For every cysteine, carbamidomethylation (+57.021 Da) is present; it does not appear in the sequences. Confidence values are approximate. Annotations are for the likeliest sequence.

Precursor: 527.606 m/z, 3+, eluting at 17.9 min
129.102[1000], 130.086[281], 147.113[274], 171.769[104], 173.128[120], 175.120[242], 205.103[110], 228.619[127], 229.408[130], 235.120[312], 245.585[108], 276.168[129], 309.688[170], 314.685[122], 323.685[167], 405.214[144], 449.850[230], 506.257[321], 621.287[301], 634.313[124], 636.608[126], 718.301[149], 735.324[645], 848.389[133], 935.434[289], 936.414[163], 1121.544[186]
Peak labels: y1 (175.120), int. PH (235.120), y2 (276.168), b6-H2O²⁺ (314.685), b6²⁺ (323.685), y3 (405.214), y4 (506.257), y5 (621.287), y6-NH3 (718.301), y6 (735.324), y8 (935.434), y10 (1121.544)
Candidate: PKPHSVSLNDTETR, probability 0.98
Mods: none
Calculated monoisotopic mass: 1579.7954 Da
Share of listed intensity explained: 48%
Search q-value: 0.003
Protein: Vesicle-associated membrane protein-associated protein A (VAPA, Q9P0L0)
Residues: 160-173
Species: Homo sapiens
Precursor neutral mass: 1579.796 Da
Order not fixed by the main ion series: P1-H4, S5-V6, S7-L8

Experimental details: Material from Homo sapiens was analysed. Sample conditions: strain: A431; treatment: BH3-mimetic cocktail (ABT-737 plus S63845); dose: 2.5 µM ABT-737, 0.5 µM S63845. Digestion protease: trypsin. Instrument and fragmentation method: Orbitrap Eclipse, HCD.